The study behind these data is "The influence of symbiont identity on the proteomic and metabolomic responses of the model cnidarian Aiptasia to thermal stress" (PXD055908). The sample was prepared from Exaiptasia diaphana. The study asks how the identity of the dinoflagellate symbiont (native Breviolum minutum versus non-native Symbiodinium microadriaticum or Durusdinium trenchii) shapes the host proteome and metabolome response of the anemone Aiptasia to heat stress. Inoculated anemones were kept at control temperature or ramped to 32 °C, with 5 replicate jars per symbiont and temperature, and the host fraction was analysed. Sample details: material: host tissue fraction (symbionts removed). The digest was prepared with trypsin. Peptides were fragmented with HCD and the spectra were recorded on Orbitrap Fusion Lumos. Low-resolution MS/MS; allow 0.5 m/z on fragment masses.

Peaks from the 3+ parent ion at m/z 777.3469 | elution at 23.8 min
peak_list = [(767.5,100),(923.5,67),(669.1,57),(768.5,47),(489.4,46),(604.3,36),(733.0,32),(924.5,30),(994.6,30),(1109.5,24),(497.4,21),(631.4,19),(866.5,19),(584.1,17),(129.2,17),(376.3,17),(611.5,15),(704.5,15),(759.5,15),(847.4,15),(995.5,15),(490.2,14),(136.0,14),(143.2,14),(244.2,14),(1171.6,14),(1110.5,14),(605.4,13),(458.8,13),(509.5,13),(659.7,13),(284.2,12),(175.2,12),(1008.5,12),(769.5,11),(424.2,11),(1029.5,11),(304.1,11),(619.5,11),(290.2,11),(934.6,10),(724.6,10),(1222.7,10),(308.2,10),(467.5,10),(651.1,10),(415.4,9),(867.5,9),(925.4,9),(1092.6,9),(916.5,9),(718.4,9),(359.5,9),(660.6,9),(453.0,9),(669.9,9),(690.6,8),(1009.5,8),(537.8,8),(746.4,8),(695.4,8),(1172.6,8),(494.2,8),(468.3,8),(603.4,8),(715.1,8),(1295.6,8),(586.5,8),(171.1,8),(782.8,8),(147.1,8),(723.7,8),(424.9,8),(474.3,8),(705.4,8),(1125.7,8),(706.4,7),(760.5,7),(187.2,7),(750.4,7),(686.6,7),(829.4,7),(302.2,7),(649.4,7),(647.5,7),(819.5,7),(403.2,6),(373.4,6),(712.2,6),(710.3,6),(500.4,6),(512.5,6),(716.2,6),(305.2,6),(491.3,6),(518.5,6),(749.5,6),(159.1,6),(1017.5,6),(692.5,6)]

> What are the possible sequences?
1. GIHGEHSESTGEDAGVYDISNR - 0.99

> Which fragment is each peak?
136.0 is immonium Y, 143.2 is a2, 171.1 is b2, 175.2 is y1, 290.2 is b3-H2O, 308.2 is b3, 376.3 is y3, 424.2 is b8²⁺, 489.4 is y4, 490.2 is y4 13C, 494.2 is b5, 518.5 is b10²⁺, 537.8 is b11-H2O²⁺, 603.4 is a6, 604.3 is y5, 605.4 is y5 13C, 611.5 is b12²⁺, 631.4 is b6, 669.1 is b13²⁺, 695.4 is b14-H2O²⁺, 704.5 is b14²⁺, 718.4 is b7, 733.0 is b15²⁺, 749.5 is y6-H2O, 750.4 is y6-NH3, 767.5 is y6, 768.5 is y6 13C, 819.5 is a8, 829.4 is b8-H2O, 847.4 is b8, 866.5 is y7, 867.5 is y7 13C, 916.5 is b9-H2O, 923.5 is y8, 924.5 is y8 13C, 934.6 is b9, 994.6 is y9, 995.5 is y9 13C, 1017.5 is b10-H2O, 1092.6 is b11, 1109.5 is y10, 1110.5 is y10 13C, 1295.6 is y12

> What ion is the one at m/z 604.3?
m/z 604.3, ion y5, the last 5 residues (DISNR), charge 1+.

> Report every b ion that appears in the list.
b2, b3, b5, b6, b7, b8, b9, b10, b11, b12, b13, b14 and b15.